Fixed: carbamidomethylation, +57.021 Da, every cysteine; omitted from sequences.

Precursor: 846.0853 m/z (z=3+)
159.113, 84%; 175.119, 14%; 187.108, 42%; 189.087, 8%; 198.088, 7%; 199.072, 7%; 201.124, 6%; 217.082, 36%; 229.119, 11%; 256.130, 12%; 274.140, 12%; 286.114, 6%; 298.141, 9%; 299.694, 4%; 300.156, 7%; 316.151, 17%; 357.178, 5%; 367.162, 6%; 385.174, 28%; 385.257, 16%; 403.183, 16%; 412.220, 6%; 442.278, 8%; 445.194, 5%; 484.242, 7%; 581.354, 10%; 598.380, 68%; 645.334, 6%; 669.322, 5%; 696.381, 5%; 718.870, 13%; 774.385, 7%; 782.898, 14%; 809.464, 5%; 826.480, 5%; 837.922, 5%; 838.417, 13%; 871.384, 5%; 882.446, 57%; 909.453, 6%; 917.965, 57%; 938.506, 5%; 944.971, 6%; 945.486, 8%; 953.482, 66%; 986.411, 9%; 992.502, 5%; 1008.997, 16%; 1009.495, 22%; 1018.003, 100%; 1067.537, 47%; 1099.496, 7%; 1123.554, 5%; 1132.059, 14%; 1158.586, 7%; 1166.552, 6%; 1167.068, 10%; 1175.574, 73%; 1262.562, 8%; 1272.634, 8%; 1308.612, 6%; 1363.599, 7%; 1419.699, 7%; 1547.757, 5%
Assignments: 175.119 is y1, 385.257 is y3, 598.380 is y5, 299.694 is y5^2+, 645.334 is y11^2+, 718.870 is y12^2+, 782.898 is y13^2+, 882.446 is y15^2+, 917.965 is y16^2+, 953.482 is y17^2+, 1018.003 is y18^2+, 1067.537 is y19^2+, 1132.059 is y20^2+, 1175.574 is y21^2+, 187.108 is b2, 274.140 is b3, 403.183 is b4, 581.354 is y5-NH3, 696.381 is y6-NH3, 809.464 is y7-NH3, 938.506 is y8-NH3, 1158.586 is y10-NH3, 1272.634 is y11-NH3, 1419.699 is y12-NH3, 1547.757 is y13-NH3, 774.385 is y13-NH3^2+, 837.922 is y14-H2O^2+, 838.417 is y14-NH3^2+, 909.453 is y16-NH3^2+, 944.971 is y17-NH3^2+, 1008.997 is y18-H2O^2+, 1009.495 is y18-NH3^2+, 1123.554 is y20-NH3^2+, 1167.068 is y21-NH3^2+, 256.130 is b3-H2O, 385.174 is b4-H2O, 484.242 is b5-H2O, 159.113 is a2, 189.087 is internal-SE-CO, 199.072 is internal-SE-H2O, 201.124 is internal-EV-CO, 217.082 is internal-SE, 229.119 is internal-EV, 298.141 is internal-VSE-H2O, 300.156 is internal-VEA, 316.151 is internal-VSE, 445.194 is internal-SEVE
Best hit: SVSEVEAAAQQFNGYELDGRPLR
Probability: 0.99
PTMs: none
Calculated mass: 2535.2354 Da
Mass error: -0.5 ppm
Explained intensity: 90%
Bond coverage: 13 of 22
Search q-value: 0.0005
Residues whose order the peaks leave open: S1-V2, A9-Q10, N13-D18, G19-R20, P21-L22

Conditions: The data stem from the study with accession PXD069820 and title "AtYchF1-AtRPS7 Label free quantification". The sample was taken from Arabidopsis thaliana. Label-free proteomics of Arabidopsis seedlings overexpressing AtYchF1 or AtRPS7 in their respective knockdown mutant backgrounds. Lines expressing interaction-deficient mutant forms are included to assess the functional significance of the YchF1–RPS7 interaction, with Columbia wild type as a control. Recorded for this sample: material: whole seedlings; time: 11 days old. The proteins underwent trypsin digestion. How were the spectra acquired? On Orbitrap Fusion Lumos, using HCD.